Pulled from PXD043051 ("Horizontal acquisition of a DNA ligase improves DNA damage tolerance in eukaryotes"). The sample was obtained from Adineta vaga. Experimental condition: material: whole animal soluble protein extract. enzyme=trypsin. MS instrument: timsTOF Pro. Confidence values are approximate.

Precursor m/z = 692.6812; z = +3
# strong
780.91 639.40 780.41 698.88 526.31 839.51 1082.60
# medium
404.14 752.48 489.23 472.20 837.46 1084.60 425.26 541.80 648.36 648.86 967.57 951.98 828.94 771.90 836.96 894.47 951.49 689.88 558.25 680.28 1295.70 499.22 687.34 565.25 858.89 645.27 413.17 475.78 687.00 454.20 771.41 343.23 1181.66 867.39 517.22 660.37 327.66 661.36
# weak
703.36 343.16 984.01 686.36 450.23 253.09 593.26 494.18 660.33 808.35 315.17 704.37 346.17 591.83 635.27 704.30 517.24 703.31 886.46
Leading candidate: SSNDLYTNVDQSIITHLR
Confidence in the match: 0.99
Runners-up: none in contention
Calculated monoisotopic mass: 2075.0283 Da
Error: -3.2 ppm
Intensity explained: 70%
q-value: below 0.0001
Measured neutral mass: 2075.022 Da
What each peak is:
* 315.17 = TNV internal
* 343.16 = NDL internal
* 404.14 = b_4
* 425.26 = y_3
* 475.78 = y_8-NH3++
* 489.23 = a_5
* 499.22 = b_5-H2O
* 517.22 = b_5
* 526.31 = y_4
* 541.80 = y_9++
* 639.40 = y_5
* 648.36 = y_11++
* 680.28 = b_6
* 687.00 = p-NH3+++
* 689.88 = y_12-H2O++
* 698.88 = y_12++
* 752.48 = y_6
* 771.41 = y_13-H2O++
* 771.90 = y_13-NH3++
* 780.41 = y_13++
* 780.91 = y_13++ isotope
* 836.96 = y_14++
* 837.46 = y_14++ isotope
* 839.51 = y_7
* 894.47 = y_15++
* 951.49 = y_16++
* 967.57 = y_8
* 1082.60 = y_9
* 1181.66 = y_10
* 1295.70 = y_11